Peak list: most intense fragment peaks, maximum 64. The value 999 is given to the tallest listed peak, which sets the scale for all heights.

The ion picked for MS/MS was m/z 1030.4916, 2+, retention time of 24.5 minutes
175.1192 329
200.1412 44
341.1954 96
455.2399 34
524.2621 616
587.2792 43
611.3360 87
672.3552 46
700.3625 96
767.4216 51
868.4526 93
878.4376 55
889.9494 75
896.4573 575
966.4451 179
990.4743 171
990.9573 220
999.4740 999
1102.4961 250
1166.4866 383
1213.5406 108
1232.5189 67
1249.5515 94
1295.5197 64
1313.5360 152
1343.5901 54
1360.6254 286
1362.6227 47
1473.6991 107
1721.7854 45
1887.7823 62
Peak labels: y11 (1360.6254), y10 (1213.5406), y12 (1473.6991), y3 (341.1954), b7 (700.3625), y7 (868.4526), y5 (611.3360), y11-NH3 (1343.5901), b2 (200.1412), b6 (587.2792), y4 (455.2399)
Leading candidate: AKGESNIFEESQERNHGK
Match probability: 90%
Theoretical neutral mass: 2058.9719 Da
Precursor mass error: -1.6 ppm
Matched intensity: 19%
Backbone bonds with an ion: 8 of 17
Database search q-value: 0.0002
Protein match: Methylcytosine dioxygenase TET2 (Tet2, Q4JK59)
Location: 116-133

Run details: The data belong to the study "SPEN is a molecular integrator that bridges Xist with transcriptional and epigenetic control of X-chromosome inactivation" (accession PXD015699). The analysed material came from Mus musculus. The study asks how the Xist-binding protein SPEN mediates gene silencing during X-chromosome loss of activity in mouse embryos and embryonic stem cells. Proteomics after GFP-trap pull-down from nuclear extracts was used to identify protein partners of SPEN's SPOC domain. Protein cleavage by trypsin. Instrument = Q Exactive HF-X; fragmentation = HCD.